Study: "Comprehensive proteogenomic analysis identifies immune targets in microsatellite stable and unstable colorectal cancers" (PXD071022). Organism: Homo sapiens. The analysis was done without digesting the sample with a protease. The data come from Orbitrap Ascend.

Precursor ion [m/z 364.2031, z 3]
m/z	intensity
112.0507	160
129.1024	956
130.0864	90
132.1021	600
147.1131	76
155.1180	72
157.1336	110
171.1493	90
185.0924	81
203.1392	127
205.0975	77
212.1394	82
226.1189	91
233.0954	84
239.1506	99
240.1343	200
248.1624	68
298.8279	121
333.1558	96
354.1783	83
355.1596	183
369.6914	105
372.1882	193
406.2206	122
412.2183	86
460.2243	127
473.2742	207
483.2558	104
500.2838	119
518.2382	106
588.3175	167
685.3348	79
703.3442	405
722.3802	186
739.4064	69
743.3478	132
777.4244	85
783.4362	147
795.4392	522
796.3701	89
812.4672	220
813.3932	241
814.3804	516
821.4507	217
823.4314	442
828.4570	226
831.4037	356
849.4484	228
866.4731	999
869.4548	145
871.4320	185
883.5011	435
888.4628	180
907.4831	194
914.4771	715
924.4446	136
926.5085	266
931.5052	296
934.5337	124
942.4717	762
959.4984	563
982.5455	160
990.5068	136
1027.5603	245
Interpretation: KQDKKEMAI - very strong
Molecular formula: C46H83N13O15S | Protein: Tetratricopeptide repeat protein 1 (TTC1, Q99614) | Protein positions: 167-175 | Protein's organism: Homo sapiens
Assigned peaks: {"y1": 132.10, "y2": 203.14, "b2-H2O": 239.15, "b2-NH3": 240.13, "b3-H2O": 354.18, "b3-NH3": 355.16, "b3": 372.19, "internal KEMA": 460.22, "b4-NH3": 483.26, "b4": 500.28, "b6-H2O": 739.41, "b7-NH3": 871.43, "b7": 888.46, "a8": 931.51, "b8-NH3": 942.47, "b8": 959.50}